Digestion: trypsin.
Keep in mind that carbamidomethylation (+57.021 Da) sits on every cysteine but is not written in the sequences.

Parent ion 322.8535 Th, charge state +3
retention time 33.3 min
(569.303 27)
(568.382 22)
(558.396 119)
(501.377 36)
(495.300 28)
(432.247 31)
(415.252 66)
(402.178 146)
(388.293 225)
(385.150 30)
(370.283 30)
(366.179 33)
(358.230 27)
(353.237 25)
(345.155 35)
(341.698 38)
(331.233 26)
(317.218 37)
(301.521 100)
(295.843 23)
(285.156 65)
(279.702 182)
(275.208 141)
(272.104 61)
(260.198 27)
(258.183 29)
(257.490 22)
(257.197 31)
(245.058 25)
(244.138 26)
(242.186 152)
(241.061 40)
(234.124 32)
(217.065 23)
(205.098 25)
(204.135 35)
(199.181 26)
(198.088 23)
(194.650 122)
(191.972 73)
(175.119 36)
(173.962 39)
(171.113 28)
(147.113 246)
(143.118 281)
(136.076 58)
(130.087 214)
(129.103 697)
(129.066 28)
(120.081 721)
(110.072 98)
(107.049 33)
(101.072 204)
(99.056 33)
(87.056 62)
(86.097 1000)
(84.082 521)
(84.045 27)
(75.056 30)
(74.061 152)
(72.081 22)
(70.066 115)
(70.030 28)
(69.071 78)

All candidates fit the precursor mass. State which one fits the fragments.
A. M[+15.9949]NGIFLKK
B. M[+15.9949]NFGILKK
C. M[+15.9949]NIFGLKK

Choice B, M[+15.9949]NFGILKK. Number of matched b and y ions: 6 for A, 9 for B and 6 for C.

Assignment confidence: 0.99
Fragment annotation:
74.061 → y1++
84.082 → Imm-K-NH3
86.097 → Imm-L/I
87.056 → Imm-N
120.081 → Imm-F
129.103 → y1-H2O+
130.087 → y1-NH3+
143.118 → internal GI-CO
147.113 → y1+
171.113 → internal GI
194.650 → y3++
198.088 → b2-CH4SO+
205.098 → internal FG
242.186 → internal LK
245.058 → b2-NH3+
257.197 → y2-H2O+
258.183 → y2-NH3+
275.208 → y2+
279.702 → y5++
301.521 → prec-CH4SO+++
345.155 → b3-CH4SO+
353.237 → y6++
370.283 → y3-H2O+
388.293 → y3+
402.178 → b4-CH4SO+
501.377 → y4+
558.396 → y5+